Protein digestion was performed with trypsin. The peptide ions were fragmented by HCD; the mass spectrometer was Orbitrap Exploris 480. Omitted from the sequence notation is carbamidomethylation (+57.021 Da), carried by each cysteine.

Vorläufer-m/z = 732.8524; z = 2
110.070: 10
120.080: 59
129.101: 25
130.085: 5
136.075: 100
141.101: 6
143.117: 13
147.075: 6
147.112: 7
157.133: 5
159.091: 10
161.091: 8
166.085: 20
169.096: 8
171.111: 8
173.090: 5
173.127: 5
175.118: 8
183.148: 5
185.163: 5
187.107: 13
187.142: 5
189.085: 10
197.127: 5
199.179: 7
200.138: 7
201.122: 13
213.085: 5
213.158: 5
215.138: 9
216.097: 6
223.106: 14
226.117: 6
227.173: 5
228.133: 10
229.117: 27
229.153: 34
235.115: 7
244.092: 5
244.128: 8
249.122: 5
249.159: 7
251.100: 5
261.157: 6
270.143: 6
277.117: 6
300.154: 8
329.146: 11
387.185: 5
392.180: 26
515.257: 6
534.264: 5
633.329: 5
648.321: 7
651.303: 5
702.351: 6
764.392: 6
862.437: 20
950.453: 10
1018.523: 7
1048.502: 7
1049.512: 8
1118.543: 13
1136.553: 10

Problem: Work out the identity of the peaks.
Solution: 166.085 is y1, 329.146 is y2, 515.257 is y4, 1048.502 is y9, 189.085 is b2, 651.303 is b6, 764.392 is b7, 950.453 is b9, 1049.512 is b10, 1136.553 is b11, 270.143 is b3-H2O, 1118.543 is b11-H2O, 161.091 is a2, 143.117 is int IG-CO, 169.096 is int SV-H2O, 171.111 is int IG, 187.107 is int SV, 201.122 is int VE-CO, 223.106 is int SY-CO, 229.117 is int VE, 251.100 is int SY, 300.154 is int IGE, 534.264 is int PHIGE, 633.329 is int PHIGEV, 110.070 is immonium H, 120.080 is immonium F, 136.075 is immonium Y

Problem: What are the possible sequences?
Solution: TSVEPHIGEVSYF 0.99

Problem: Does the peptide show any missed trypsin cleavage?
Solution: There are none.